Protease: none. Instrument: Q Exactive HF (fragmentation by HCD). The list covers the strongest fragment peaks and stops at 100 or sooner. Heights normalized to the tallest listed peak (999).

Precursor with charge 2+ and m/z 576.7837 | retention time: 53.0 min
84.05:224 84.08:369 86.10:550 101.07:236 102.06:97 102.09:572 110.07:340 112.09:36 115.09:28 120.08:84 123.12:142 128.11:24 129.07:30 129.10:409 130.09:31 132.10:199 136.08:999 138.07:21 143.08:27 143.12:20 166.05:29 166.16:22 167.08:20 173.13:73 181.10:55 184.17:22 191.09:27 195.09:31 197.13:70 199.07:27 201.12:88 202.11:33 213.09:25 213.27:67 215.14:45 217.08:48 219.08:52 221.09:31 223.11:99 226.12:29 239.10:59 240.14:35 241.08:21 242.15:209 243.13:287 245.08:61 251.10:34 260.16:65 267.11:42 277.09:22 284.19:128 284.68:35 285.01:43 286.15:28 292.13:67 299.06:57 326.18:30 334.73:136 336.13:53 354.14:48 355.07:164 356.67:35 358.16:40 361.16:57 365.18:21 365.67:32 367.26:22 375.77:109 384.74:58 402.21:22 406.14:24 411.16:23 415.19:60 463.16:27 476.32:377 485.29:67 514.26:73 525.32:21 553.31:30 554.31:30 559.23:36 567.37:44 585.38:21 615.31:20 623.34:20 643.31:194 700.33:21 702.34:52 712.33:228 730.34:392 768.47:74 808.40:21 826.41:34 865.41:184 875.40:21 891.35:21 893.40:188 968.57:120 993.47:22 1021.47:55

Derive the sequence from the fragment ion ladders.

For the precursor at m/z 576.7837 in charge state 2+, the neutral mass is 1151.553 Da.

b ladder as read from the N-terminus, with a proton (1.007) as the base:
b2 286.15: +285.14 = a gap, perhaps E + R, or V + W
b3 415.19: +129.04 = E
b4 514.26: +99.07 = V
b5 643.31: +129.05 = E
b6 730.34: +87.03 = S
b7 893.40: +163.06 = Y
b8 1021.47: +128.07 = Q
Step from the last b ion to MH+ less water: 113.08 = L/I

Result: [285.14]EVESYQL, incomplete where a mass is shown. Any L could be I.

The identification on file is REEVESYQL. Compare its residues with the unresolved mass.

RE weighs 285.144, for the gap of 285.14.
The whole peptide comes to 1151.546 Da, against 1151.553 measured.

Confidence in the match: 98%
Labelled peaks: 136.08 = Imm-Y; 86.10 = Imm-L/I; 730.34 = b6; 243.13 = y2-NH3; 101.07 = Imm-Q; 712.33 = b6-H2O; 84.05 = Imm-E-H2O; 242.15 = y2-H2O; 132.10 = y1; 643.31 = b5; 893.40 = b7; 865.41 = a7; 102.06 = Imm-E; 514.26 = b4; 260.16 = y2; 415.19 = b3; 1021.47 = b8; 702.34 = a6; 358.16 = internal EEV; 112.09 = Imm-R-NH3; 356.67 = b6-H2O^2+; 365.67 = b6^2+; 286.15 = b2; 993.47 = a8; 875.40 = b7-H2O; 615.31 = a5